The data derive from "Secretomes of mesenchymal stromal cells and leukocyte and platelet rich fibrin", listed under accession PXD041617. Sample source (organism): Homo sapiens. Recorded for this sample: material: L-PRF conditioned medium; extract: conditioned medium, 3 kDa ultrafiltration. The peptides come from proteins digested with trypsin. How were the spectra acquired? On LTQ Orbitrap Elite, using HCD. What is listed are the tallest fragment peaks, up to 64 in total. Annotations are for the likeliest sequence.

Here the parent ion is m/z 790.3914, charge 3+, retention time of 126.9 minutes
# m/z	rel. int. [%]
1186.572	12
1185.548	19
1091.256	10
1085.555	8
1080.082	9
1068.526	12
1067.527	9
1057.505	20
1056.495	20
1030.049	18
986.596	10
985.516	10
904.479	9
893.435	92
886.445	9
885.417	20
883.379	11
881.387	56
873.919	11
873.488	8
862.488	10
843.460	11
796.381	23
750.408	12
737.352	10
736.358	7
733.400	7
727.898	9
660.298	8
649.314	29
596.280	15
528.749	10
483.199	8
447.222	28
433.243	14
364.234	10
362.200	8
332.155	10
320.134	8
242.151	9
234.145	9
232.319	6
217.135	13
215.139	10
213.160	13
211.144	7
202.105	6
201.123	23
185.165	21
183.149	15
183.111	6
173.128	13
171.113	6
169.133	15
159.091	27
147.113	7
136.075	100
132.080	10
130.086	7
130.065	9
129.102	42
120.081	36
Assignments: F immonium at 120.081; y_1-H2O at 129.102; y_1-NH3 at 130.086; Y immonium at 136.075; y_1 at 147.113; int(VT-CO) at 173.128; int(VT-H2O) at 183.111; a_2 at 185.165; int(VT) at 201.123; b_2 at 213.160; y_2 at 234.145; int(LQ) at 242.151; y_3 at 362.200; y_4 at 433.243; y_8^2 at 447.222; y_9^2 at 528.749; y_6 at 649.314; int(PFSEAQ) at 660.298; b_6-H2O at 736.358; b_6-NH3 at 737.352; y_7 at 796.381; b_7 at 885.417; y_8 at 893.435; y_9 at 1056.495; y_9 M+1 at 1057.505; b_9-H2O at 1067.527; b_9-H2O M+1 at 1068.526; y_10 at 1185.548
Best candidate: VLQYSYMVTVEYPFSEAQSK
Probability correct: 90%
Modified residues: none
Chemical formula: C109H161N23O34S
Bond coverage: 11 of 19
Protein: von Willebrand factor (VWF, P04275)
Protein's organism: Homo sapiens
Neutral mass: 2368.152 Da
Residues the ladder does not order: V1-L2, Q3-M7, V8-V10, S15-E16